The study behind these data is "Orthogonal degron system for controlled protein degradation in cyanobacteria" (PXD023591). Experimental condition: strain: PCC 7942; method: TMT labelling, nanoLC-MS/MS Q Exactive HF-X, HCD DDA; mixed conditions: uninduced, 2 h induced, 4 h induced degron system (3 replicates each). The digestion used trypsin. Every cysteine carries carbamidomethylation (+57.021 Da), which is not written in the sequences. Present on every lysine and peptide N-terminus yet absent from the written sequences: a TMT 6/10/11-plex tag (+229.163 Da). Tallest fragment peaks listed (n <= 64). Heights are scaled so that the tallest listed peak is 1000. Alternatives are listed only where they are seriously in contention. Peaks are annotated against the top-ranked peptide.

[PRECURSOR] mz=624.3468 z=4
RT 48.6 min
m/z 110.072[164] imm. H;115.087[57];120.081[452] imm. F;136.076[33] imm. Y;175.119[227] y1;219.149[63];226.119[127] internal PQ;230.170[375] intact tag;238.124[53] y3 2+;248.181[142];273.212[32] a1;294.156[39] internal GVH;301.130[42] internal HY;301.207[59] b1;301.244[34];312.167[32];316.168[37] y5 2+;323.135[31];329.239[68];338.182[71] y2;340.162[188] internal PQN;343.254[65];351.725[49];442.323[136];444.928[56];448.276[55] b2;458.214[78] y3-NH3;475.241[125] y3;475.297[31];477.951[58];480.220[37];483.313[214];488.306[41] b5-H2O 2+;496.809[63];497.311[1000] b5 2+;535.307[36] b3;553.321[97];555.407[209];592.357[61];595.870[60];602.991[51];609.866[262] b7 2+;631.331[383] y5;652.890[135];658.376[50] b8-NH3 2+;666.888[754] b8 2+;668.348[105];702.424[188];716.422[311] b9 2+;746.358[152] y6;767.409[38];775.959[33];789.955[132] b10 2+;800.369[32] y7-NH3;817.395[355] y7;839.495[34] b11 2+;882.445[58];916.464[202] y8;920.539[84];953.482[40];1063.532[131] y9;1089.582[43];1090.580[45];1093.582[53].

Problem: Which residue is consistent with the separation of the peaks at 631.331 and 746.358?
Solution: Measured gap 115.027 versus residue mass 115.027: a match to aspartate (D).

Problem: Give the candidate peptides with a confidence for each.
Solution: AFSTKPQNVFVADGVHYR
Confidence in the match: 99%

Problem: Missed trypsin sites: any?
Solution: No.

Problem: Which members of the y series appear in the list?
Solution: y1, y2, y3, y5, y6, y7, y8 and y9.

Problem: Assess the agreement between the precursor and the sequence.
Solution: The deviation from the calculated m/z of 624.3456 is +1.9 ppm.

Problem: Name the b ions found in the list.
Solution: b1, b2, b3, b5, b7, b8, b9, b10 and b11.